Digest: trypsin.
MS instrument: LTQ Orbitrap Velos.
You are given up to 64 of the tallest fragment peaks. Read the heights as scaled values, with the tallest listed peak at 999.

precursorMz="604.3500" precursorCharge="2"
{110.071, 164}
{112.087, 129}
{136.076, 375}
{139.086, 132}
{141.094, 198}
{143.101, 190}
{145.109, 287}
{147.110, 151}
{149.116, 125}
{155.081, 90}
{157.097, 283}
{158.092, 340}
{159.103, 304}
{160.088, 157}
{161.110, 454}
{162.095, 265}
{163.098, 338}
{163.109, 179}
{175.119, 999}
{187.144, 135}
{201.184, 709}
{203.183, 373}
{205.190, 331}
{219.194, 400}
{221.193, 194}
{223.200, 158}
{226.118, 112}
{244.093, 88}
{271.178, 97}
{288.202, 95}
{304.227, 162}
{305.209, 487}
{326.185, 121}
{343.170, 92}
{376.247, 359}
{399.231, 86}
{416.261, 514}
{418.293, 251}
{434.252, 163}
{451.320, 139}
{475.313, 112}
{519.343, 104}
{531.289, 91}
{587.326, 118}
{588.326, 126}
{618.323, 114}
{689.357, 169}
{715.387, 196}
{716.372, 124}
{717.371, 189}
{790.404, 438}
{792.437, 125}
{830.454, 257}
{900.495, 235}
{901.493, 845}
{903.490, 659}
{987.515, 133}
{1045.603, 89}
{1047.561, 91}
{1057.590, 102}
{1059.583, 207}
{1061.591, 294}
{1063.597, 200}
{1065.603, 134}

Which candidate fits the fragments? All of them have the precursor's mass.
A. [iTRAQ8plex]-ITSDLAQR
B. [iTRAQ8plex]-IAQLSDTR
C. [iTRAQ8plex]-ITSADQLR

Answer C: [iTRAQ8plex]-ITSADQLR. The b and y ion matches total 5 for A, 3 for B and 9 for C.

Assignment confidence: very high
Annotated peaks:
  112.087 Imm-R-NH3
  158.092 y(1)-NH3
  175.119 y(1)
  271.178 y(2)-NH3
  288.202 y(2)
  399.231 y(3)-NH3
  416.261 y(3)
  418.293 b(1)
  519.343 b(2)
  531.289 y(4)
  689.357 y(6)
  790.404 y(7)
  792.437 b(5)